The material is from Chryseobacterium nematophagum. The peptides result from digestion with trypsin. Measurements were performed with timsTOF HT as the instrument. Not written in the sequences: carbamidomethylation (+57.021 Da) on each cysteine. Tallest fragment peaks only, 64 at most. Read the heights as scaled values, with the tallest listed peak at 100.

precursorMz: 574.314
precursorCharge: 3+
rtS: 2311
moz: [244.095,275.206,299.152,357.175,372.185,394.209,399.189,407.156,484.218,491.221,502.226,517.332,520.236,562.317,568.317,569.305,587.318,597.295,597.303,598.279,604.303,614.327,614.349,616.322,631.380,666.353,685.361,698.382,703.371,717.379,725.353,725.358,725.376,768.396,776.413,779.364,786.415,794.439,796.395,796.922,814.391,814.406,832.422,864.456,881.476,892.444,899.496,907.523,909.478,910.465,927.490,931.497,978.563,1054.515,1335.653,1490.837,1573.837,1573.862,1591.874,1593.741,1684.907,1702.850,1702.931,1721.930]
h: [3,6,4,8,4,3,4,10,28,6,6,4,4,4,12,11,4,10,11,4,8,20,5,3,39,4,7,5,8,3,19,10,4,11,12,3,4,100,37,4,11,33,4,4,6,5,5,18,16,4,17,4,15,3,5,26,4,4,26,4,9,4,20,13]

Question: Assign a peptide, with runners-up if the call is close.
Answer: ETDRLQALYNELKK, near certain

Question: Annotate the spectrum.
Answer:
| m/z | ion |
|---|---|
| 275.206 | y2 |
| 517.332 | y4 |
| 631.380 | y5 |
| 794.439 | y6 |
| 907.523 | y7 |
| 978.563 | y8 |
| 1490.837 | y12 |
| 1591.874 | y13 |
| 502.226 | b4 |
| 372.185 | b6(2+) |
| 814.406 | b7 |
| 927.490 | b8 |
| 614.349 | y5-NH3 |
| 1573.862 | y13-H2O |
| 484.218 | b4-H2O |
| 597.303 | b5-H2O |
| 598.279 | b5-NH3 |
| 299.152 | b5-H2O(2+) |
| 725.358 | b6-H2O |
| 796.395 | b7-H2O |
| 399.189 | b7-NH3(2+) |
| 909.478 | b8-H2O |
| 910.465 | b8-NH3 |
| 786.415 | a7 |
| 899.496 | a8 |
| 568.317 | parent-H2O(3+) |
| 244.095 | int. NE |
| 357.175 | int. NEL |
| 407.156 | int. YNE |
| 520.236 | int. LYNE |